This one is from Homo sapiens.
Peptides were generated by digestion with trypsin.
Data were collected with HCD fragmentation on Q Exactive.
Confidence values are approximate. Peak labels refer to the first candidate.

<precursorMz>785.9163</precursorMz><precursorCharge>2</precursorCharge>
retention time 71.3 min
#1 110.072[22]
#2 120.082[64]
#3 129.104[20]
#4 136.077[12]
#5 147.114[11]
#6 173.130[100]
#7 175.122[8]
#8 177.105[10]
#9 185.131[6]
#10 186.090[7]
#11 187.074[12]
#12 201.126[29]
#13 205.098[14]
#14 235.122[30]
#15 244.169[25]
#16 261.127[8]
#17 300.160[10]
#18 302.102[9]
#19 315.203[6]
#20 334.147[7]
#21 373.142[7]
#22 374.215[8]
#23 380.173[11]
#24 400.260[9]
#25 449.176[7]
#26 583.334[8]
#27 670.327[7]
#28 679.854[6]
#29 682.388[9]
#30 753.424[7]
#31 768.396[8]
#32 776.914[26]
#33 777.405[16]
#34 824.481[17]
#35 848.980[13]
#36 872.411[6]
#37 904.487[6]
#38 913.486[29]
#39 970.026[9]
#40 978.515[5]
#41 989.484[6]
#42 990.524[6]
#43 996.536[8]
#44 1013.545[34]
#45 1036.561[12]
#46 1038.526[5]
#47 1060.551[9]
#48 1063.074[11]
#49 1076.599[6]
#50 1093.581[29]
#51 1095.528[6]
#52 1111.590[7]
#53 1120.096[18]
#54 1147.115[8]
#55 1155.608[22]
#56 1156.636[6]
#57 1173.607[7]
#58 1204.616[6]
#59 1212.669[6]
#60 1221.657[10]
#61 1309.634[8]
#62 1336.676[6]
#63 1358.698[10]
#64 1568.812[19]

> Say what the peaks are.
| m/z | ion |
|---|---|
| 110.07 | H immonium |
| 120.08 | F immonium |
| 129.10 | y1-18 |
| 136.08 | Y immonium |
| 147.11 | y1 |
| 235.12 | b2 |
| 244.17 | y2 |
| 315.20 | y3 |
| 380.17 | b3-18 |
| 776.91 | precursor-18(2+) |
| 777.41 | precursor-17(2+) |
| 913.49 | y9 |
| 978.52 | b9-18 |
| 996.54 | b9 |
| 1060.55 | y10 |
| 1155.61 | y11-18 |
| 1156.64 | y11-17 |
| 1309.63 | b12-18 |
| 1336.68 | y12 |

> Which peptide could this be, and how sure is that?
HPYLFPVAAMEAPK, probability 0.99

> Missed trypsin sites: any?
The peptide contains none.